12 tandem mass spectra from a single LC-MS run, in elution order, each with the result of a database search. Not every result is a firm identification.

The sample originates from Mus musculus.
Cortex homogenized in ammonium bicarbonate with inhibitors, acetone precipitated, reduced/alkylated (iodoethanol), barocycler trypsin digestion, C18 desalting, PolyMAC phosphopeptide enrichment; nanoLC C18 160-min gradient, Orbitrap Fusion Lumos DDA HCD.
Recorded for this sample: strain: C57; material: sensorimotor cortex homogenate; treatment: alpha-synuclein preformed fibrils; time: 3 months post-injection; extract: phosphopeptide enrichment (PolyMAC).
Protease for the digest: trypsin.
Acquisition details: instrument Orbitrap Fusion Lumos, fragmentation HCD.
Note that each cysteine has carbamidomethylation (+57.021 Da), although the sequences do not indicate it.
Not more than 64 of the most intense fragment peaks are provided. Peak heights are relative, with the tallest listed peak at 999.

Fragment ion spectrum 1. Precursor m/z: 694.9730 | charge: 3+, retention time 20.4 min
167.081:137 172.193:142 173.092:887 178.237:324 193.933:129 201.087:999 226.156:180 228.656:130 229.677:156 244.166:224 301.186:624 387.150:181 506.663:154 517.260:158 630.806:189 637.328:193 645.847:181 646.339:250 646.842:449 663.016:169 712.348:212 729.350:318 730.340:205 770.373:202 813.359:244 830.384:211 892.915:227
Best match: AEADAS(ph)GNLTKESPDTN(deam)GPK
Posterior probability: 0.75
Observed mass: 2081.897 Da
Fragment annotation: 173.092 a2, 201.087 b2, 226.156 y2-H2O, 244.166 y2, 301.186 y3, 387.150 b4, 517.260 y5, 729.350 y7, 813.359 y15^2+, 892.915 y18-H3PO4^2+

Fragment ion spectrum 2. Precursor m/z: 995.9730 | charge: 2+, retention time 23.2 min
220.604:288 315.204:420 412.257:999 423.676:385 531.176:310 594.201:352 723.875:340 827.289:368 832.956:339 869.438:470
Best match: RSSQPS(ph)PTTVPASDSPPAK selected as M+1
Posterior probability: 0.25
Lower-ranked matches: RSS(ph)QPSPTTVPASDSPPAK selected as M+1 [0.10]; RS(ph)SQPSPTTVPASDSPPAK selected as M+1 [0.10]; RSSQPSPTT(ph)VPASDSPPAK selected as M+1 [0.05]
The site of the modification is ambiguous.
Observed mass: 1989.931 Da (M+1 peak)
Fragment annotation (top candidate): 315.204 y3, 412.257 y4, 869.438 y9

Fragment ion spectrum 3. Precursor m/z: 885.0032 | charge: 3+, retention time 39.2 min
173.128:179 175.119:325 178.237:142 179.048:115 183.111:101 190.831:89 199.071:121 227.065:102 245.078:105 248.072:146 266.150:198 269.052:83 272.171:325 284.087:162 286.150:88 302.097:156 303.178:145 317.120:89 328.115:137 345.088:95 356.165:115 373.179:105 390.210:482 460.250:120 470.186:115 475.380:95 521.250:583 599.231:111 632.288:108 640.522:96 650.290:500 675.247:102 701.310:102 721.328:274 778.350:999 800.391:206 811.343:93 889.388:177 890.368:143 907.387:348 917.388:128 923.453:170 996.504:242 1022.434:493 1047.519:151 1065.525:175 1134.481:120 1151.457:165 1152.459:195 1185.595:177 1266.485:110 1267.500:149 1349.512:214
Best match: LS(ph)SN(deam)CSGVEGDVTDEDEGAEMSQR
Posterior probability: 0.60
Lower-ranked matches: LSSNCSGVEGDVT(ph)DEDEGAEMSQR selected as M+1 [0.10]; LS(ph)SNCSGVEGDVTDEDEGAEMSQR selected as M+1 [0.10]
Observed mass: 2651.988 Da
Fragment annotation (top candidate): 175.119 y1, 183.111 b2-H3PO4, 227.065 int DE-H2O, 245.078 int DE, 248.072 int CS, 284.087 int EGD-H2O, 286.150 y2-NH3, 302.097 int EGD, 303.178 y2, 373.179 y3-NH3, 390.210 y3, 521.250 y4, 632.288 y5-H2O, 650.290 y5, 721.328 y6, 778.350 y7, 889.388 y8-H2O, 890.368 y8-NH3, 907.387 y8, 1022.434 y9, 1151.457 y10, 1152.459 y10 13C, 1266.485 y11, 1267.500 y11 13C, 1349.512 y12-H2O

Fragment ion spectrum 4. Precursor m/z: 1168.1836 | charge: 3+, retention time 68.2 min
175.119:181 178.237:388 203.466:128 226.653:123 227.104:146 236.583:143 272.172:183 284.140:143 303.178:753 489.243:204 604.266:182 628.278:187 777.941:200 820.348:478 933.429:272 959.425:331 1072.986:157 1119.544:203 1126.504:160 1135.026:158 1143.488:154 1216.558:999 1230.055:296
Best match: GKET(ph)PEPLVEEGPQSPEGESQPWLTDDADQR selected as M+1
Posterior probability: 0.30
Lower-ranked matches: GKETPEPLVEEGPQS(ph)PEGESQPWLTDDADQR selected as M+1 [0.20]; GKETPEPLVEEGPQSPEGES(ph)QPWLTDDADQR selected as M+1 [0.05]
The site of the modification is ambiguous.
Observed mass: 3501.529 Da (M+1 peak)
Fragment annotation (top candidate): 175.119 y1, 227.104 int PE, 284.140 int PW, 303.178 y2, 489.243 y4, 604.266 y5, 820.348 y7, 933.429 y8, 1143.488 b21^2+, 1216.558 y10

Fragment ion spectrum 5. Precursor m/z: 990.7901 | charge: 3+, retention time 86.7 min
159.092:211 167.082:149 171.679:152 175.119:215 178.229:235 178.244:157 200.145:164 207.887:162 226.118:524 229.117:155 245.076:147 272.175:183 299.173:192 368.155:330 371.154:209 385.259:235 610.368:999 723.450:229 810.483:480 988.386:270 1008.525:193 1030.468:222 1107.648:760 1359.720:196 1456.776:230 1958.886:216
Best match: WQDPSADGMPS(ph)PQPSSNPSLSLPQPLR selected as M+1
Posterior probability: 0.45
Lower-ranked matches: WQDPSADGMPSPQPS(ph)SNPSLSLPQPLR selected as M+1 [0.20]; WQDPSADGMPSPQPSS(ph)NPSLSLPQPLR selected as M+1 [0.20]
The site of the modification is ambiguous.
From protein: Nesprin-1 (Syne1, Q6ZWR6) | Observed mass: 2969.348 Da (M+1 peak)
Fragment annotation (top candidate): 159.092 imm. W, 175.119 y1, 226.118 int PQ, 371.154 int DPSA, 385.259 y3, 610.368 y5, 723.450 y6, 810.483 y7, 988.386 b9, 1107.648 y10

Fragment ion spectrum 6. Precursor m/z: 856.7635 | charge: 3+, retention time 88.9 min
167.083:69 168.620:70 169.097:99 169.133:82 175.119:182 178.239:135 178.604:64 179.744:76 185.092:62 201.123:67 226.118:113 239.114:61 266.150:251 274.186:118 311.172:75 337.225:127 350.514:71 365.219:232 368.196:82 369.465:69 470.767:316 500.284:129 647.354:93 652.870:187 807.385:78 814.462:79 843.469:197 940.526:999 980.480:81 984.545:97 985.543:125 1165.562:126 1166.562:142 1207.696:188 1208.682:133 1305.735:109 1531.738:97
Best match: S(ph)VATGPMTPQAAAPPAVPPVFPEVR selected as M+1
Posterior probability: 0.55
Lower-ranked matches: SVATGPMT(ph)PQAAAPPAVPPVFPEVR selected as M+1 [0.25]; SVAT(ph)GPMTPQAAAPPAVPPVFPEVR selected as M+1 [0.05]
The site of the modification is ambiguous.
From protein: G protein-regulated inducer of neurite outgrowth 1 (Gprin1, Q3UNH4) | Observed mass: 2567.269 Da (M+1 peak)
Fragment annotation (top candidate): 169.097 b2-H3PO4, 175.119 y1, 226.118 int PQ, 266.150 int APP, 274.186 y2, 311.172 int AAAP, 365.219 int PPAV, 368.196 int PQAA, 470.767 y8^2+, 500.284 y4, 647.354 y5, 652.870 y12^2+, 814.462 y16-H2O^2+, 843.469 y7, 940.526 y8, 1165.562 b13-H3PO4, 1166.562 b13-H3PO4 13C, 1207.696 y11

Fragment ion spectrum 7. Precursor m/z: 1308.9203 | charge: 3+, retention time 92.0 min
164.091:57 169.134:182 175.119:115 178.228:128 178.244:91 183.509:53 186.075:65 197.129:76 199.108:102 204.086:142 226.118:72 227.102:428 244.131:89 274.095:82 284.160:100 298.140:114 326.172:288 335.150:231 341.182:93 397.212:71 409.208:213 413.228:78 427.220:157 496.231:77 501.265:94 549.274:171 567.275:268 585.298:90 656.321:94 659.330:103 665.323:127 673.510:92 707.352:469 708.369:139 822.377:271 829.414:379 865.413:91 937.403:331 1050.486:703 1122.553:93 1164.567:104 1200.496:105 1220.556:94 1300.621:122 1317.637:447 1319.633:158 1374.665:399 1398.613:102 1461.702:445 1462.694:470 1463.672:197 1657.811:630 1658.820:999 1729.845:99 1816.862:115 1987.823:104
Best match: LAS(ph)PSGS(ph)TSS(ph)GLEVVAPEVTSAPVSGPGILDDSATICR
Posterior probability: 0.10
Lower-ranked matches: LAS(ph)PS(ph)GSTSS(ph)GLEVVAPEVTSAPVSGPGILDDSATICR [0.10]; LAS(ph)PS(ph)GSTS(ph)SGLEVVAPEVTSAPVSGPGILDDSATICR [0.10]; LAS(ph)PS(ph)GS(ph)TSSGLEVVAPEVTSAPVSGPGILDDSATICR [0.10]
The site of the modification is ambiguous.
Observed mass: 3923.739 Da
Fragment annotation (top candidate): 169.134 int PV-CO, 175.119 y1, 197.129 int PV, 199.108 int PE-CO, 226.118 int VSG-H2O, 227.102 int PE, 244.131 int VSG, 284.160 int PVS, 298.140 int APE, 326.172 int PEV, 335.150 y2, 341.182 int PVSG, 427.220 int PEVT, 549.274 y4, 659.330 y12^2+, 707.352 y6, 822.377 y7, 829.414 y16^2+, 937.403 y8, 1050.486 y9, 1300.621 y12-NH3, 1317.637 y12, 1374.665 y13, 1461.702 y14, 1462.694 y14 13C, 1657.811 y16, 1658.820 y16 13C

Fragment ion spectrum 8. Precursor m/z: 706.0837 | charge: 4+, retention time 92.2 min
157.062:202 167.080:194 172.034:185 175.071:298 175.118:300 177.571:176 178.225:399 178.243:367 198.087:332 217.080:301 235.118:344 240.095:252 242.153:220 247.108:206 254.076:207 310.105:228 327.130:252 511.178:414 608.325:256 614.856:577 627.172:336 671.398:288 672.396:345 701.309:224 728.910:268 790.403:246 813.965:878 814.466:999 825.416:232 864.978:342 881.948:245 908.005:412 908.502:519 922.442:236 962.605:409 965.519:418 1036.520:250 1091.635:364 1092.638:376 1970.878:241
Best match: DS(ph)SQEYTDSTGIDLHEFLVNTLKK selected as M+1
Posterior probability: 0.45
Lower-ranked matches: DSS(ph)QEYTDSTGIDLHEFLVNTLKK selected as M+1 [0.35]; DSSQEY(ph)TDSTGIDLHEFLVNTLKK selected as M+1 [0.05]
The site of the modification is ambiguous.
From protein: R3H domain-containing protein 2 (R3hdm2, Q80TM6) | Observed mass: 2820.306 Da (M+1 peak)
Fragment annotation (top candidate): 614.856 y10^2+, 627.172 b5, 671.398 y11^2+, 728.910 y12^2+, 813.965 y14^2+, 814.466 y14^2+ 13C, 908.005 y16^2+, 908.502 y16^2+ 13C, 962.605 y8, 965.519 y17^2+

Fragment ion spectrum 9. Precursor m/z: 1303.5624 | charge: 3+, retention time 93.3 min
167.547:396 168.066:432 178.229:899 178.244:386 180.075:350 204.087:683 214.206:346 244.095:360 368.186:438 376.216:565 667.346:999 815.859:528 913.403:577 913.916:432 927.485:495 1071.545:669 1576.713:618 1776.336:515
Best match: NMQPTESADSLVEY(ph)GEGDQSIFNEDGSFIGAYTGAK selected as M+1
Posterior probability: 0.20
Lower-ranked matches: NMQPTESADS(ph)LVEYGEGDQSIFNEDGSFIGAYTGAK selected as M+1 [0.15]; NMQPTES(ph)ADSLVEYGEGDQSIFNEDGSFIGAYTGAK selected as M+1 [0.10]; NMQPT(ph)ESADSLVEYGEGDQSIFNEDGSFIGAYTGAK selected as M+1 [0.05]
The site of the modification is ambiguous.
Observed mass: 3907.665 Da (M+1 peak)
Fragment annotation (top candidate): 376.216 y4, 927.485 y9, 1071.545 y11, 1576.713 y15

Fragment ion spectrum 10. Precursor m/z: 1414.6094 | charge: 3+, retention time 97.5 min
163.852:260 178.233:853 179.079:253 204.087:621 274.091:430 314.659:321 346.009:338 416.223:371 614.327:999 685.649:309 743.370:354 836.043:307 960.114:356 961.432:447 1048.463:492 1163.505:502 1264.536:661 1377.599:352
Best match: DVAGAS(ph)WGNVSGEEEEEEDGPAVLVEQLTDSAM(ox)EPTGPSR selected as M+1
Posterior probability: 0.35
Lower-ranked matches: DVAGASWGNVS(ph)GEEEEEEDGPAVLVEQLTDSAM(ox)EPTGPSR selected as M+1 [0.20]
The site of the modification is ambiguous.
Observed mass: 4240.806 Da (M+1 peak)
Fragment annotation (top candidate): 416.223 y4, 614.327 y6, 743.370 y7, 961.432 y9, 1048.463 y10, 1163.505 y11, 1264.536 y12

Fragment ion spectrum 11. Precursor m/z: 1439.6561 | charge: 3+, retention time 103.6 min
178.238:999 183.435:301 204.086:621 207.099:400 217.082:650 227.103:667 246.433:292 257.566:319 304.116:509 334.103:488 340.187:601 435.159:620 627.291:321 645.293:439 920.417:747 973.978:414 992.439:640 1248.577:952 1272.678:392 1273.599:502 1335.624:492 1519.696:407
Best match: SPLMSEFQSQISSNPELAAIFESIQKDSSS(ph)TNLESMDTS selected as M+1
Posterior probability: 0.10
Lower-ranked matches: SPLMSEFQSQISSNPELAAIFESIQKDSS(ph)STNLESMDTS selected as M+1 [0.10]; SPLMSEFQSQISSNPELAAIFESIQKDS(ph)SSTNLESMDTS selected as M+1 [0.10]; SPLMSEFQSQISSNPELAAIFES(ph)IQKDSSSTNLESMDTS selected as M+1 [0.10]
The site of the modification is ambiguous.
Observed mass: 4315.946 Da (M+1 peak)
Fragment annotation (top candidate): 207.099 y2, 217.082 int SE, 227.103 int PE, 304.116 y3-H2O, 340.187 int PEL, 435.159 y4-H2O, 627.291 b6-H2O, 645.293 b6, 920.417 b8, 1248.577 b11, 1335.624 b12, 1519.696 b14-NH3

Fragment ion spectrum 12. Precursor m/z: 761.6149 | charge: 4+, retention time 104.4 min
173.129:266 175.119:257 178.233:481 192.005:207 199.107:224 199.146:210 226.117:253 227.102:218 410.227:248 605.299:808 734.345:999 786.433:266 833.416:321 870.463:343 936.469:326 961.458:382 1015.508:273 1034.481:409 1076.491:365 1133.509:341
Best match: S(ph)PSQSSLPAVVVETFSATVN(deam)GAVEGSAGTGR
Posterior probability: 0.90
Error: +4.0 ppm | From protein: Bridging integrator 1 (Bin1, A0A3Q4EBK4) | Observed mass: 3042.430 Da
Fragment annotation: 175.119 y1, 605.299 y7, 734.345 y8, 833.416 y9, 936.469 b10-H3PO4, 961.458 y11, 1076.491 y12, 1133.509 b11